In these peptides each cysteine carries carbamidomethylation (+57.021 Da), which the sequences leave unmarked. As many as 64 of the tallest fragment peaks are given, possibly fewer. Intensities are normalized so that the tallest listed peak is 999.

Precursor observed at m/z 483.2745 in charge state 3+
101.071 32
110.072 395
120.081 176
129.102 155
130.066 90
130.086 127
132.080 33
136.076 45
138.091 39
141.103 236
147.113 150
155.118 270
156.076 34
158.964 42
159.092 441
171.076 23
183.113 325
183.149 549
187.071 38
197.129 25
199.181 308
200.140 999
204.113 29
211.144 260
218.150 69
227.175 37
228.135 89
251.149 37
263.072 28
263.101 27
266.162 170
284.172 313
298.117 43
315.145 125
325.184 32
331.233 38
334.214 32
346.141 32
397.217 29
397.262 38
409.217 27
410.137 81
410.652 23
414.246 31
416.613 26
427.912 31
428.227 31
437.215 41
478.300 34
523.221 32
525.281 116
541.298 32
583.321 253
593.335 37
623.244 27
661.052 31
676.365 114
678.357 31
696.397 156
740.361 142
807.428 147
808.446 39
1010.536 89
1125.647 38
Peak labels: 200.14 (a2), 183.15 (internal LP-CO), 159.09 (W immonium), 110.07 (H immonium), 284.17 (y2), 211.14 (internal LP), 583.32 (y5), 266.16 (y2-H2O), 696.40 (y6), 129.10 (y1-H2O), 147.11 (y1), 807.43 (y7-NH3), 130.09 (y1-NH3), 315.15 (internal WQ), 525.28 (internal PLWQ), 1010.54 (y8), 228.14 (b2), 437.22 (internal GEIH), 187.07 (internal GE), 397.26 (y3), 251.15 (internal IH), 325.18 (b3), 101.07 (Q immonium), 428.23 (internal LWQ)
Best match: NLPLWQIGEIHK
Match confidence: firm
Alternatives: none
Modifications: none; Elemental formula: C68H106N18O17; Error: +2.3 ppm; Explained intensity: 63%; Cleavages seen: 8 of 11; Protein: Selenide, water dikinase (selD, S5ZX76); Measured neutral mass: 1446.802 Da; Order not shown by the fragments: N1-L2, W5-Q6, G8-E9

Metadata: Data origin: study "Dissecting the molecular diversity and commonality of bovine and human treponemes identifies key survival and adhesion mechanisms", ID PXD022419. Digestion: trypsin. The instrument was Q Exactive.